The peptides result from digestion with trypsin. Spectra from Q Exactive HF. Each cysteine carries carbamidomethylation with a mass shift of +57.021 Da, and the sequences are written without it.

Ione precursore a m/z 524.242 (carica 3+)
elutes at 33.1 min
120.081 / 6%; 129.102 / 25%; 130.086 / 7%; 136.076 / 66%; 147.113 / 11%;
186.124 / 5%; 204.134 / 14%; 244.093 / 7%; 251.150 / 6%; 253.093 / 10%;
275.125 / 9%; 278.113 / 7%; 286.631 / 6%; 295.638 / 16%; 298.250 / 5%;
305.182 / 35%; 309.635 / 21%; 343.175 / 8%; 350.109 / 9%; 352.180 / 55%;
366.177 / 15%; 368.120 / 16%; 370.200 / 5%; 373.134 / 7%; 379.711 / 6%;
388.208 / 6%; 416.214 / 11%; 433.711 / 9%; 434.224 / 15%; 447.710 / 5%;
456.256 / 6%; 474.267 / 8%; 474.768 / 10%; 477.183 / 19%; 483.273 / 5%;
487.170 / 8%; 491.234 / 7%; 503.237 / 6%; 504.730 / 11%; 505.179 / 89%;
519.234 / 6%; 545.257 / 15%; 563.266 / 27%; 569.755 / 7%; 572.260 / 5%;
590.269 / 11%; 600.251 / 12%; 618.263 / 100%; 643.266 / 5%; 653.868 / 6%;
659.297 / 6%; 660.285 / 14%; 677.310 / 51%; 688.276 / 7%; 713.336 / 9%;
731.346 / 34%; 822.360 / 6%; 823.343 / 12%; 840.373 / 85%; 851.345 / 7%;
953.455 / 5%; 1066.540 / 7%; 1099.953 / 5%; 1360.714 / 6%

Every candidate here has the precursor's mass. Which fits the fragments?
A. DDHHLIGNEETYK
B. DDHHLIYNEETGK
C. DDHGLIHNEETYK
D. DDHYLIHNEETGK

Answer: B, DDHHLIYNEETGK. Matches (b and y ions) = 11 for A, 18 for B, 2 for C and 9 for D.

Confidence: 99%
Peak identities: 129.10 (y1-H2O+), 130.09 (y1-NH3+), 136.08 (imm. Y), 147.11 (y1+), 186.12 (y2-H2O+), 204.13 (y2+), 244.09 (internal-NE), 251.15 (internal-HL), 253.09 (b4++), 275.13 (internal-HH), 278.11 (internal-YN), 305.18 (y3+), 309.64 (b5++), 350.11 (b3-H2O+), 366.18 (b6++), 368.12 (b3+), 373.13 (internal-NEE), 388.21 (internal-HHL), 416.21 (y4-H2O+), 434.22 (y4+), 447.71 (b7++), 477.18 (a4+), 487.17 (b4-H2O+), 503.24 (internal-DHHL), 504.73 (b8++), 505.18 (b4+), 545.26 (y5-H2O+), 563.27 (y5+), 590.27 (a5+), 600.25 (b5-H2O+), 618.26 (b5+), 659.30 (y6-H2O+), 660.29 (y6-NH3+), 677.31 (y6+), 713.34 (b6-H2O+), 731.35 (b6+), 822.36 (y7-H2O+), 823.34 (y7-NH3+), 840.37 (y7+), 953.46 (y8+), 1066.54 (y9+)